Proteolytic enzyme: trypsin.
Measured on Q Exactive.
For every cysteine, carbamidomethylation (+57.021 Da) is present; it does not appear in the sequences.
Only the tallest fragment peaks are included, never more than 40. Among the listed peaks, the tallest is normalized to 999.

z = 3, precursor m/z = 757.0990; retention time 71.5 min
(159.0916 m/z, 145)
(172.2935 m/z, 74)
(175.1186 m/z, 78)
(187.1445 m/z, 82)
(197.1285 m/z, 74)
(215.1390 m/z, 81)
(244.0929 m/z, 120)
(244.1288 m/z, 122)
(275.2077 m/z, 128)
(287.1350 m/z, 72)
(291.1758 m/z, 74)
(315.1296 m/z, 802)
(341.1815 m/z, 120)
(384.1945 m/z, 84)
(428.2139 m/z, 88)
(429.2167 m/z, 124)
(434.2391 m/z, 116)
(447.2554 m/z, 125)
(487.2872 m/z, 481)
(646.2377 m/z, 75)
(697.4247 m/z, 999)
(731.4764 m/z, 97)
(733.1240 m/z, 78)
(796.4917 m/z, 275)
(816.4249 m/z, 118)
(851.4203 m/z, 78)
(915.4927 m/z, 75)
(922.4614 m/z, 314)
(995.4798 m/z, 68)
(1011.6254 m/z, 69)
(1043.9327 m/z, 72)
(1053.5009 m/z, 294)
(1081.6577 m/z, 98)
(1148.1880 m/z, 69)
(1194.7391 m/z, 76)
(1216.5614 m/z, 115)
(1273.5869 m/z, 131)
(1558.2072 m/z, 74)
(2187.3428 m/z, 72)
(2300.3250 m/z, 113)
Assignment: KLEGPYQVSSVATIVPLPDKK [probable]
Modifications: none; Molecular formula: C104H173N25O31; Matched intensity: 36%; Bond coverage: 7 of 20; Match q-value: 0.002; Measured neutral mass: 2268.275 Da; Order taken from the database: K1-Q7, S9-V11, A12-I14, P16-L17, P18-D19
Marked peaks:
(159.0916 m/z, 145) (?)
(172.2935 m/z, 74) (?)
(175.1186 m/z, 78) (?)
(187.1445 m/z, 82) (?)
(197.1285 m/z, 74) (?)
(215.1390 m/z, 81) (?)
(244.0929 m/z, 120) (?)
(244.1288 m/z, 122) (?)
(275.2077 m/z, 128) (y2)
(287.1350 m/z, 72) (?)
(291.1758 m/z, 74) (?)
(315.1296 m/z, 802) (?)
(341.1815 m/z, 120) (int. PDK)
(384.1945 m/z, 84) (?)
(428.2139 m/z, 88) (?)
(429.2167 m/z, 124) (?)
(434.2391 m/z, 116) (?)
(447.2554 m/z, 125) (?)
(487.2872 m/z, 481) (y4)
(646.2377 m/z, 75) (?)
(697.4247 m/z, 999) (y6)
(731.4764 m/z, 97) (?)
(733.1240 m/z, 78) (?)
(796.4917 m/z, 275) (y7)
(816.4249 m/z, 118) (b7)
(851.4203 m/z, 78) (?)
(915.4927 m/z, 75) (b8)
(922.4614 m/z, 314) (?)
(995.4798 m/z, 68) (?)
(1011.6254 m/z, 69) (?)
(1043.9327 m/z, 72) (?)
(1053.5009 m/z, 294) (?)
(1081.6577 m/z, 98) (y10)
(1148.1880 m/z, 69) (?)
(1194.7391 m/z, 76) (?)
(1216.5614 m/z, 115) (?)
(1273.5869 m/z, 131) (?)
(1558.2072 m/z, 74) (?)
(2187.3428 m/z, 72) (?)
(2300.3250 m/z, 113) (?)
Likely interfering peptide: AGLGYMAEQFSVNK [z=2] - y4 at 447.2554, y7 at 851.4203, y8 at 922.4614, y9 at 1053.5009, y10 at 1216.5614, y11 at 1273.5869